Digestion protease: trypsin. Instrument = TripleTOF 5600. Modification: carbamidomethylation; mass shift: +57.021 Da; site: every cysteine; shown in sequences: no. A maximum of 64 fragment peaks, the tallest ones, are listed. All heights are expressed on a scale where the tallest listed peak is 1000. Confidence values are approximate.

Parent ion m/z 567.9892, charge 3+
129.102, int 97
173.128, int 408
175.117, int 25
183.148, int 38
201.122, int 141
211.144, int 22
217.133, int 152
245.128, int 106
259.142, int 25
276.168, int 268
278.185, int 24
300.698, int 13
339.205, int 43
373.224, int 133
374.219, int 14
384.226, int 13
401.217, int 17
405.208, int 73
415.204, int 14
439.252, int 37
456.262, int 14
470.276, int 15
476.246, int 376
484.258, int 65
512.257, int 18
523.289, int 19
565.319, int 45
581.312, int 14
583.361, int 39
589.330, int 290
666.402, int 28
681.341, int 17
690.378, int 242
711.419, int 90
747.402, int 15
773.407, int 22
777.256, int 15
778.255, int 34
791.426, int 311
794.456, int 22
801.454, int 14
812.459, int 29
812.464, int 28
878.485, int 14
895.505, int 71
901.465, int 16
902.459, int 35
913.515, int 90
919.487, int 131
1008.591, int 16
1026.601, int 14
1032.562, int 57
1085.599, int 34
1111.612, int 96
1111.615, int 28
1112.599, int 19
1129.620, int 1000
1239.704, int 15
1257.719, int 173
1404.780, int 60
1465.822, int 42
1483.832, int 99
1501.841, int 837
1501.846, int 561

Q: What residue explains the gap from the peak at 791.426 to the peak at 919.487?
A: Difference 128.061, in line with glutamine (Q) (residue mass 128.059).

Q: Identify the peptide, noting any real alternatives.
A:
1. SIPFKPIQTTIAETR - almost certain, 99%

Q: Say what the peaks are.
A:
173.128: a2
175.117: y1
183.148: internal-IP-CO
201.122: b2
211.144: internal-IP
217.133: internal-PF-CO
245.128: internal-PF
259.142: y2-NH3
276.168: y2
339.205: internal-PIQ
373.224: internal-PFK
405.208: y3
456.262: b8²⁺
470.276: internal-PFKP
476.246: y4
565.319: y10²⁺
583.361: internal-PFKPI
589.330: y5
690.378: y6
711.419: internal-PFKPIQ
773.407: y7-H2O
791.426: y7
901.465: y8-H2O
902.459: y8-NH3
919.487: y8
1032.562: y9
1111.612: y10-H2O
1112.599: y10-NH3
1129.620: y10
1239.704: y11-H2O
1257.719: y11
1404.780: y12
1483.832: y13-H2O
1501.841: y13

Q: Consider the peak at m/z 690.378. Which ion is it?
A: m/z 690.378 is y6: the last 6 residues (TIAETR), charge 1+.

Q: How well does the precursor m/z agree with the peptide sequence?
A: We calculate m/z 567.9893, so the error is -0.2 ppm.

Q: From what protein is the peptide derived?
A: Leucine zipper protein 2 (LUZP2, A0A8D0WZU1), residues 237 to 251.

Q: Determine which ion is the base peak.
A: You are looking at y10 at m/z 1129.620, which corresponds to the last 10 residues (PIQTTIAETR), charge 1+.